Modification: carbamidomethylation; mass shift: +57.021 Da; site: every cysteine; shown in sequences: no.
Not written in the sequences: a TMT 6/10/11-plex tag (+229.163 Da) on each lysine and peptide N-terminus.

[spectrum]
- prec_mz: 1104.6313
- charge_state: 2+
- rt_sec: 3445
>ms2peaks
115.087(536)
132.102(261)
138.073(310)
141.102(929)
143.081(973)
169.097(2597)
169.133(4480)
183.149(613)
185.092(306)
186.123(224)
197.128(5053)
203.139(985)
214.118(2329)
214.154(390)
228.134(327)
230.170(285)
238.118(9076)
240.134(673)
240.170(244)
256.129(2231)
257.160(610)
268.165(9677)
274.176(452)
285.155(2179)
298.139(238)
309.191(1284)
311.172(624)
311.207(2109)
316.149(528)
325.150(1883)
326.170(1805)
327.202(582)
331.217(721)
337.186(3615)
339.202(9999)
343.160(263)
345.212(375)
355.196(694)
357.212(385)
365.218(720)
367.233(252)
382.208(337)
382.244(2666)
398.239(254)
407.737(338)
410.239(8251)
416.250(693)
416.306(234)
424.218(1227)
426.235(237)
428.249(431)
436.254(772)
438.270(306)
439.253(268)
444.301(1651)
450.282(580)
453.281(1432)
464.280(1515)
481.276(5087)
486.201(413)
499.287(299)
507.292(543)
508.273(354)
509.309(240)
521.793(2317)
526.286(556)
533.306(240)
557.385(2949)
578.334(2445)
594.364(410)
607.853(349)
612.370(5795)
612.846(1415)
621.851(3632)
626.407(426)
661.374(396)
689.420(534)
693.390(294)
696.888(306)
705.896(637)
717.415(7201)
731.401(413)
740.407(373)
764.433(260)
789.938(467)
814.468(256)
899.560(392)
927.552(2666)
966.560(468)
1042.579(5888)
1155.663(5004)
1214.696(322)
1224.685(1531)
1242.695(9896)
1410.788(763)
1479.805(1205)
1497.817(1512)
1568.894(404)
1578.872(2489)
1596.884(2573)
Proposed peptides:
- TILCPIDLSPASVPVAAAAL - very high
Error: +1.9 ppm
Matched intensity: 67%
Bond coverage: 17 of 19
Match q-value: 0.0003
Source protein: Universal stress protein (DQK91_14310, A0A6P1ZG32)
Residues: 6-25
Protein's organism: Oceanidesulfovibrio marinus
Stretches of unproven order: P10-A11, P14-V15
Peak labels:
y1 132.102
y2 203.139
y3 274.176
y4 345.212
y5 416.250
y7 612.370
y11 966.560
b1 331.217
b2 444.301
b3 557.385
b4 717.415
b5 814.468
b6 927.552
b7 1042.579
b8 1155.663
b9 1242.695
b11 1410.788
b12 1497.817
b13 1596.884
y4-H2O 327.202
b9-H2O 1224.685
b12-H2O 1479.805
b13-H2O 1578.872
a2 416.306
a4 689.420
a6 899.560
a9 1214.696
a13 1568.894
internal AAA 214.118
internal SPA-H2O 238.118
internal SPA 256.129
internal PVA 268.165
internal AAAA 285.155
internal DLS-H2O 298.139
internal DLS 316.149
internal PID 326.170
internal PVAA 339.202
internal SPAS 343.160
internal PASV 355.196
internal VPVA 367.233
internal PVAAA 410.239
internal PIDL 439.253
internal PVAAAA 481.276
internal CPID 486.201
internal PIDLS 526.286
tag ion 230.170

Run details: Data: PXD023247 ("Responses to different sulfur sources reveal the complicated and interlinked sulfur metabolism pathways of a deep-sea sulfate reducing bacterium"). Species of origin: Oceanidesulfovibrio marinus. Sample conditions: run type: fraction series; strain: CS1; material: cells. The protein sample was treated with trypsin for digestion. Fragment spectra were generated by HCD and measured on Q Exactive Plus.